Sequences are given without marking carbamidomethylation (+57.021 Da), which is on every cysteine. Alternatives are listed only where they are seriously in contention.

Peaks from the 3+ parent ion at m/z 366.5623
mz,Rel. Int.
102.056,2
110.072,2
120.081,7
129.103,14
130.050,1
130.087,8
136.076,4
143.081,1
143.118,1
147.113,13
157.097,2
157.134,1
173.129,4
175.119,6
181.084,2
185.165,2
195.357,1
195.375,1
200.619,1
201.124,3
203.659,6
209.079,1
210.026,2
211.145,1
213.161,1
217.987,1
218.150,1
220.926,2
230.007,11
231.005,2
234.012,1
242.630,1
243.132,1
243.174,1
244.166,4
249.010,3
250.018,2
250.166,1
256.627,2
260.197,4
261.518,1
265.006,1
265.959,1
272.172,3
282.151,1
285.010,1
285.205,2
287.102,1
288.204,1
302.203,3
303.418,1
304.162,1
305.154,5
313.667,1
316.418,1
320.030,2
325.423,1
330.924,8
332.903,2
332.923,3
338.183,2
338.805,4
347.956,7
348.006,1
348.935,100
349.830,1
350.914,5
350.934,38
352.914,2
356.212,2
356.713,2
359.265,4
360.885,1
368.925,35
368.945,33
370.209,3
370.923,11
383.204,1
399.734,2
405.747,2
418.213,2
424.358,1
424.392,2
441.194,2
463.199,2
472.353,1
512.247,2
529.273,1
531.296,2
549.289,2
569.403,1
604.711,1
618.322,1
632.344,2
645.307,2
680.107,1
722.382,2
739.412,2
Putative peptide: KRDEPLVLK, probability 90%
Explained intensity: 16% | Source protein: E3 ubiquitin-protein ligase RNF169 (RNF169, Q8NCN4) | Location: 228-236 | Protein's organism: Homo sapiens | Precursor neutral mass: 1096.665 Da
Peak identities: y(1) 147.11 | y(2) 260.20 | y(3) 359.27 | y(4) 472.35 | y(5) 569.40 | b(2) 285.21 | b(3)(2+) 200.62 | b(4) 529.27 | b(5)(2+) 313.67 | b(6) 739.41 | b(6)(2+) 370.21 | y(1)-H2O 129.10 | y(1)-NH3 130.09 | y(2)-NH3 243.17 | b(3)-NH3 383.20 | b(4)-NH3 512.25 | b(4)-NH3(2+) 256.63 | b(5)-NH3(2+) 305.15 | b(6)-NH3 722.38 | p-NH3(3+) 360.89 | imm(E) 102.06

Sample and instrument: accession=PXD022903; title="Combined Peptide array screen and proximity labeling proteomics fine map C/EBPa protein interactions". Sample from Homo sapiens. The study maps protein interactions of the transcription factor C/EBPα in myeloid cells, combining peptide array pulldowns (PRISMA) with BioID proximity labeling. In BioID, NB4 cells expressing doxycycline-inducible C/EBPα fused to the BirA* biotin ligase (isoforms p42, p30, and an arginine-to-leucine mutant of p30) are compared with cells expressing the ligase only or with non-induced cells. Conditions of this sample: strain: NB4; material: cells; genotype: BirA* ligase only (control); extract: neutravidin pulldown of biotinylated proteins; method: BioID, label-free DDA, Q Exactive HF-X. Proteolysis: trypsin. These are HCD spectra.